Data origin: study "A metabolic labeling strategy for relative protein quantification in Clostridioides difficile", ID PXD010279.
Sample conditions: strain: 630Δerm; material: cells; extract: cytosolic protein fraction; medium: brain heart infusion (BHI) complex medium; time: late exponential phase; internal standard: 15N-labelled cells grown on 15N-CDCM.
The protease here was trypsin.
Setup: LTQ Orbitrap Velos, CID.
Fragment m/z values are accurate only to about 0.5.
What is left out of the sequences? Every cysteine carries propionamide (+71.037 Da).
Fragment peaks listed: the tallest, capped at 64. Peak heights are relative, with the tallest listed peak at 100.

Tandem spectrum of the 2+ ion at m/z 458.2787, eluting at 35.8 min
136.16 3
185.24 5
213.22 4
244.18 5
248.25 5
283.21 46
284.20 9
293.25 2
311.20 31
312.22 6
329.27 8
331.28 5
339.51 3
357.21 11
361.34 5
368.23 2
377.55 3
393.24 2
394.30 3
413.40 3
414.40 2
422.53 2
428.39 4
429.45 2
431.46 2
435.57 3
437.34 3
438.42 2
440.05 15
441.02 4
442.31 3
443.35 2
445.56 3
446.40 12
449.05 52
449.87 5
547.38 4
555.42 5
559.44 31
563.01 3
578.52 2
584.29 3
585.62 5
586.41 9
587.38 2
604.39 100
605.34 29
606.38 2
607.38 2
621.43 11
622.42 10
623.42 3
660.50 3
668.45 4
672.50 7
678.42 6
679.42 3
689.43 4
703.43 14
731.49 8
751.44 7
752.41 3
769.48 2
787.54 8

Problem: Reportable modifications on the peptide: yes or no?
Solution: None.

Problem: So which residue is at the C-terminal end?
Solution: Lysine, K.

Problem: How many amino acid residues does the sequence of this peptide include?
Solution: Its length is 9 residues.

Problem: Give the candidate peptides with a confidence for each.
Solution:
* AGDIVVITK	99%

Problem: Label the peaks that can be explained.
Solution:
m/z 244.18: b3
m/z 248.25: y2
m/z 329.27: a4
m/z 357.21: b4
m/z 361.34: y3
m/z 442.31: y4-18
m/z 449.05: p-18^2
m/z 555.42: b6
m/z 559.44: y5
m/z 668.45: b7
m/z 672.50: y6
m/z 751.44: b8-18
m/z 752.41: b8-18 isotope
m/z 787.54: y7

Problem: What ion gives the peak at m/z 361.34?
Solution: m/z 361.34 corresponds to y3, i.e. the last 3 residues (ITK), charge 1+.

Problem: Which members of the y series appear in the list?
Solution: y2, y3, y5, y6 and y7.